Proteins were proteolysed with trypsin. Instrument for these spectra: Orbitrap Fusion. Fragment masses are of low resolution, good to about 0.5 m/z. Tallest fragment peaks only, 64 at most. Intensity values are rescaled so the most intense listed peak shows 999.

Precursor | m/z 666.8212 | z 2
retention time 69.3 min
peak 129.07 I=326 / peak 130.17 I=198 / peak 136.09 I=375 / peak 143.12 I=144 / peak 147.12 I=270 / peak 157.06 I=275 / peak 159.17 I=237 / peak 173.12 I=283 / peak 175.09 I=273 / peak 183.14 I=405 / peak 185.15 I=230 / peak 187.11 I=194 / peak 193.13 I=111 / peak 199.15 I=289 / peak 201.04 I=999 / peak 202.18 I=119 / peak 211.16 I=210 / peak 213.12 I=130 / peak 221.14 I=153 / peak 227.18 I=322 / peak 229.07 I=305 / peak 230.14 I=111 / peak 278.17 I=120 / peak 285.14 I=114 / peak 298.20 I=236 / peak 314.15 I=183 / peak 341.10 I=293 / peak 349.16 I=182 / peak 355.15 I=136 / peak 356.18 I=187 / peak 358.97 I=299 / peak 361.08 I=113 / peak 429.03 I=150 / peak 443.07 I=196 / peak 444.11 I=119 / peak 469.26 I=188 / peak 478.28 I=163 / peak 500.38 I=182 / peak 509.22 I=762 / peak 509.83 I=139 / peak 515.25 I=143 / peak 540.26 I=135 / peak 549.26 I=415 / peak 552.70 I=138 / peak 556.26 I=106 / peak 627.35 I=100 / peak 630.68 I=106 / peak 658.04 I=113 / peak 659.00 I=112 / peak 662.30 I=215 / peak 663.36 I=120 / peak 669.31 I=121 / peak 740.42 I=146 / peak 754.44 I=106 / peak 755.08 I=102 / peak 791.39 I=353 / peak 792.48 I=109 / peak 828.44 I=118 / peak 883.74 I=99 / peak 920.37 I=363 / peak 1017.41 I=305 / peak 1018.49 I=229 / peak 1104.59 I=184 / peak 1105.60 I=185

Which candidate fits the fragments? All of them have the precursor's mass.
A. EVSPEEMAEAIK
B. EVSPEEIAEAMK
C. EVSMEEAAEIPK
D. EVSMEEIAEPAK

B. Number of matched b and y ions: 9 for A, 13 for B, 7 for C and 9 for D.

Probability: 99%
Peak identities: 201.04 -> a2; 509.22 -> y9(2+); 549.26 -> y5; 920.37 -> y8; 791.39 -> y7; 129.07 -> y1-H2O; 229.07 -> b2; 1017.41 -> y9; 147.12 -> y1; 1018.49 -> y9 13C; 662.30 -> y6; 211.16 -> b2-H2O; 1104.59 -> y10; 349.16 -> y3; 478.28 -> y4; 552.70 -> y10(2+); 663.36 -> y6 13C; 278.17 -> y2; 658.04 -> precursor-H2O(2+); 792.48 -> y7 13C